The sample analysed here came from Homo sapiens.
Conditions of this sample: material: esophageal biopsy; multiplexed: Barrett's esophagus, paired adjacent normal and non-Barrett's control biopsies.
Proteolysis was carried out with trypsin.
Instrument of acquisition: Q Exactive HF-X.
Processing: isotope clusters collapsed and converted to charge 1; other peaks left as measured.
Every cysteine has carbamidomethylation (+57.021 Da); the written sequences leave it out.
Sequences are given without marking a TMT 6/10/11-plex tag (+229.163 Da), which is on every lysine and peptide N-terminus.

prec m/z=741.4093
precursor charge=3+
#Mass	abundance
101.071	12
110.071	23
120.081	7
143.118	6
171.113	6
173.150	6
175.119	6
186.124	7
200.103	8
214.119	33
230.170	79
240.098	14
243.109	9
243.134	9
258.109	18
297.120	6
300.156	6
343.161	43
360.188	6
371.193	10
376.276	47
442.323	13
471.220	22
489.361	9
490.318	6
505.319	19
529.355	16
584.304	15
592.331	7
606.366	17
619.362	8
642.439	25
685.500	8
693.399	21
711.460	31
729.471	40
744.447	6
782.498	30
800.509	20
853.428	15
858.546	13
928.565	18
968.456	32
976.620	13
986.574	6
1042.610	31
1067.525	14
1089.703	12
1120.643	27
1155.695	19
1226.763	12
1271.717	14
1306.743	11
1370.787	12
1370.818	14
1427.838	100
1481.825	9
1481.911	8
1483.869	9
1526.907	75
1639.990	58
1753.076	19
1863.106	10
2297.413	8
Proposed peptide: LVSLSAQNLVDCSTEK (prob. 99%)
PTMs: only the fixed ones
Elemental formula: C89[13C]8H166N22[15N]2O32S
Theoretical neutral mass: 2221.2030 Da
Cleavages seen: 14 of 15
Protein match: Cathepsin S (CTSS, P25774)
Protein positions: 159-174
Order not fixed by the main ion series: L1-V2
Matched peaks: 376.28 y1; 505.32 y2; 606.37 y3; 693.40 y4; 853.43 y5; 968.46 y6; 1067.53 y7; 442.32 b2; 529.36 b3; 642.44 b4; 729.47 b5; 800.51 b6; 928.57 b7; 1042.61 b8; 1155.70 b9; 711.46 b5-H2O; 782.50 b6-H2O; 101.07 imm Q; 230.17 intact tag